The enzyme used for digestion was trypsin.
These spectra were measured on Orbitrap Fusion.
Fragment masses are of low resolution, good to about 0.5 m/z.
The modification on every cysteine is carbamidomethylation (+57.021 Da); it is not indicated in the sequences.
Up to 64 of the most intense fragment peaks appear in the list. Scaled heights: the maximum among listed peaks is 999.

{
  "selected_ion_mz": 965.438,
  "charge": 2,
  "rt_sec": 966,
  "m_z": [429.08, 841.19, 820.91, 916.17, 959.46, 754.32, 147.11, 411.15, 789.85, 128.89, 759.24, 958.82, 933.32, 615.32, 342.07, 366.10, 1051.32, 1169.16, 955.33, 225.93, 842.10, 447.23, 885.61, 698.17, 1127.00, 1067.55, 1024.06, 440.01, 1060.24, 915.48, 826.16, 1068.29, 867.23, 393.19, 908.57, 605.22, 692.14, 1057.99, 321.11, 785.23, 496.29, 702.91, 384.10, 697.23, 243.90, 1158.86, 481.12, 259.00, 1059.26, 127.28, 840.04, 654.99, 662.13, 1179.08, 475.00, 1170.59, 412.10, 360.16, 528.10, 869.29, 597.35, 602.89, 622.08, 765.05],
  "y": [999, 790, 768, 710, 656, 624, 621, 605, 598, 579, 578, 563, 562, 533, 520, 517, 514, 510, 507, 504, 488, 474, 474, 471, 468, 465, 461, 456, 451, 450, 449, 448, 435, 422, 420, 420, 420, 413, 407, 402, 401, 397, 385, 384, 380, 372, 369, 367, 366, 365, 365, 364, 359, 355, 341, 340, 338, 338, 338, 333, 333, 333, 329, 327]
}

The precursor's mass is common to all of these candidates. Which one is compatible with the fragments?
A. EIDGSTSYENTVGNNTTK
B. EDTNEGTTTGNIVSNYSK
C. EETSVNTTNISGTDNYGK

Answer: C
Matched b and y ions: 3 for A, 2 for B and 10 for C.

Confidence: 99%
Peak assignments: {"y8": 841.19, "y7": 754.32, "y1": 147.11, "b3-18": 342.07, "y8+i": 842.10, "b4": 447.23, "y10": 1068.29, "y6": 697.23, "y4": 481.12, "b2": 259.00, "b3": 360.16}